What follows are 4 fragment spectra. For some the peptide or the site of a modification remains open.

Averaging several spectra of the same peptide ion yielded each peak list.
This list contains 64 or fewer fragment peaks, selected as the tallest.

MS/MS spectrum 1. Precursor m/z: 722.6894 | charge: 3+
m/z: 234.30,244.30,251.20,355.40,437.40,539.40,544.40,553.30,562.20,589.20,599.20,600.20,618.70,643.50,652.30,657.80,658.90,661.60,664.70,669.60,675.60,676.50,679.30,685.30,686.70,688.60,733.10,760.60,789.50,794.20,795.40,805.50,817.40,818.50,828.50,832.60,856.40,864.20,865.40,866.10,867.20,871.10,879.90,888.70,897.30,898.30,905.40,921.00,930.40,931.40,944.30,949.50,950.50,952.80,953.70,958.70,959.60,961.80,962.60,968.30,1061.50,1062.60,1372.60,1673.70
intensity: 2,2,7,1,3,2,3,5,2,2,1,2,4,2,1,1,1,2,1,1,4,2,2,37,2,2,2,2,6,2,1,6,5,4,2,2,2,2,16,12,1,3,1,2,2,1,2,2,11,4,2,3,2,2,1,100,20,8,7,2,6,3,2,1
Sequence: IHGEPLFSSHMLDLSEEPK
Certainty: very strong
Elemental formula: C96H148N24O31S
Assigned peaks:
y(2)	244.30
b(2)	251.20
b(4)	437.40
b(10)-H2O++	544.40
b(10)++	553.30
b(11)++	618.70
y(11)++	643.50
b(12)++	675.60
y(18)+++ or y(6)-NH3	685.30
y(12)++	686.70
b(14)++	789.50
y(7)	817.40
y(15)-H2O++	856.40
y(15)++	865.40
b(16)++	897.30
y(8)	930.40
y(8) 13C	931.40
y(17)-H2O++	949.50
y(17)++	958.70
y(9)	1061.50
y(9) 13C	1062.60
y(12)	1372.60

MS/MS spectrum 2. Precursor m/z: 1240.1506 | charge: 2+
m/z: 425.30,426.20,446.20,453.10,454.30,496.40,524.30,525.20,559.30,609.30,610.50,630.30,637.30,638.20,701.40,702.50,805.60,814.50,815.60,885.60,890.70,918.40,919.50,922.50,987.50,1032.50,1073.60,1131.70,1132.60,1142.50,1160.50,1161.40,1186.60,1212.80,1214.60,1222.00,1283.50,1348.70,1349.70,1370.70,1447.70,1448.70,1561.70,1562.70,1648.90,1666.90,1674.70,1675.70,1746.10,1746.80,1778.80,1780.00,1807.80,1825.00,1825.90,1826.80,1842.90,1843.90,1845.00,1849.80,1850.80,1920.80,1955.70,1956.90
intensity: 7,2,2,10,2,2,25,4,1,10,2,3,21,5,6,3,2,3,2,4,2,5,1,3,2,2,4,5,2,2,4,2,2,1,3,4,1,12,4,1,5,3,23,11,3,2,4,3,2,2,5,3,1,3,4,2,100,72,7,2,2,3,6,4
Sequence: E[Glu->pyro-Glu]HGFAIPAINVTSSSTAIAALEAAR
Certainty: very strong
Elemental formula: C109H175N31O35
Assigned peaks:
a(4)	425.30
y(4)	446.20
b(4)	453.10
b(4) 13C	454.30
b(5)	524.30
b(5) 13C	525.20
y(5)	559.30
a(6)	609.30
y(6)	630.30
b(6)	637.30
b(6) 13C	638.20
y(7)	701.40
y(7) 13C	702.50
y(8)	814.50
y(8) 13C	815.60
y(9)	885.60
b(9)	918.40
b(9) 13C	919.50
b(10)	1032.50
y(11)	1073.60
b(11)	1131.70
b(11) 13C	1132.60
y(12)	1160.50
y(12) 13C	1161.40
b(12)-H2O	1214.60
y(14)	1348.70
y(14) 13C	1349.70
y(15)	1447.70
y(15) 13C	1448.70
y(16)	1561.70
y(16) 13C	1562.70
b(17)-NH3	1648.90
y(17)	1674.70
y(17) 13C	1675.70
b(18)	1778.80
b(18) 13C	1780.00
y(19)-H2O	1825.00
y(19)-NH3	1825.90
y(19)-NH3 13C	1826.80
y(19)	1842.90
y(19) 13C	1843.90
b(19)	1849.80
b(19) 13C	1850.80
b(20)	1920.80

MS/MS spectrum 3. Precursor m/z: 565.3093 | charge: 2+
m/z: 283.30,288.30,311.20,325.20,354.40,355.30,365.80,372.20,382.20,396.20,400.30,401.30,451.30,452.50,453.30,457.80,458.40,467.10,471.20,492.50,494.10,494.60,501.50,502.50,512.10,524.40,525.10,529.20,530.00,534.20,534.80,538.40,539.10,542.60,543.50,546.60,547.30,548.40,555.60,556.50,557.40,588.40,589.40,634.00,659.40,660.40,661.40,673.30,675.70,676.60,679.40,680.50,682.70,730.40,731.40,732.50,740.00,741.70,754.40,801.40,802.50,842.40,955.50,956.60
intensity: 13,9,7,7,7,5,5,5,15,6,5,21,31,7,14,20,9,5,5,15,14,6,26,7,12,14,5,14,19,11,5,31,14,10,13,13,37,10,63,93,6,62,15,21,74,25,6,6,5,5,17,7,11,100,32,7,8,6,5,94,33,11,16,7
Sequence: AGSIAAAHYIR
Certainty: very strong
Elemental formula: C50H80N16O14
Assigned peaks:
y(2)	288.30
b(4)-H2O	311.20
y(6)++	365.80
b(5)-H2O	382.20
b(5)	400.30
y(7)++	401.30
y(3)	451.30
b(6)-H2O	453.30
y(8)++	457.80
b(6)	471.20
y(9)++	501.50
b(7)-H2O	524.40
y(10)++	530.00
precursor-H2O++	556.50
y(4)	588.40
y(4) 13C	589.40
y(5)	659.40
y(5) 13C	660.40
b(8)	679.40
b(8) 13C	680.50
y(6)	730.40
y(6) 13C	731.40
y(7)	801.40
y(7) 13C	802.50
b(9)	842.40
b(10)	955.50
b(10) 13C	956.60

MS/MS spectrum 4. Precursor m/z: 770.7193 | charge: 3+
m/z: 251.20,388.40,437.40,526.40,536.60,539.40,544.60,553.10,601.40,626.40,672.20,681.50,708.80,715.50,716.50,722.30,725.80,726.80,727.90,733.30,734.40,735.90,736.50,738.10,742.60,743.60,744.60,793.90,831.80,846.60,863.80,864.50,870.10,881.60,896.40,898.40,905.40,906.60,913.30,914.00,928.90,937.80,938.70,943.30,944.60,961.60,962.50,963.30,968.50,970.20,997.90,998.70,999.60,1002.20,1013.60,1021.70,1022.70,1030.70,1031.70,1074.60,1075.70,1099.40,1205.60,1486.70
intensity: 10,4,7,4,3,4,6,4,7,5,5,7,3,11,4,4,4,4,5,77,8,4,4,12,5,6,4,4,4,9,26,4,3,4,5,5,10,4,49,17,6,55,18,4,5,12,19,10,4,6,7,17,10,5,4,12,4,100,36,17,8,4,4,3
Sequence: IHGEPLFSSHM[Oxidation]LDLSEEPKK
Certainty: moderate
Other possibilities: IHGEPLFSSHMLDLSEEP[Oxidation]KK (very weak)
The peaks do not settle the modification site.
Assigned peaks (best match):
b(2)	251.20
b(4)	437.40
y(12)++	715.50
y(19)+++	733.30
b(8)	881.60
b(16)++	905.40
y(16)++	937.80
b(9)	968.50
b(17)++	970.20
y(17)++	1002.20
y(18)-H2O++	1021.70
y(18)++	1030.70
y(10)	1205.60

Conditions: Sample from Schizosaccharomyces pombe. The technique used to fragment the peptides was CID. MS2 resolution: low (0.5 m/z tolerance).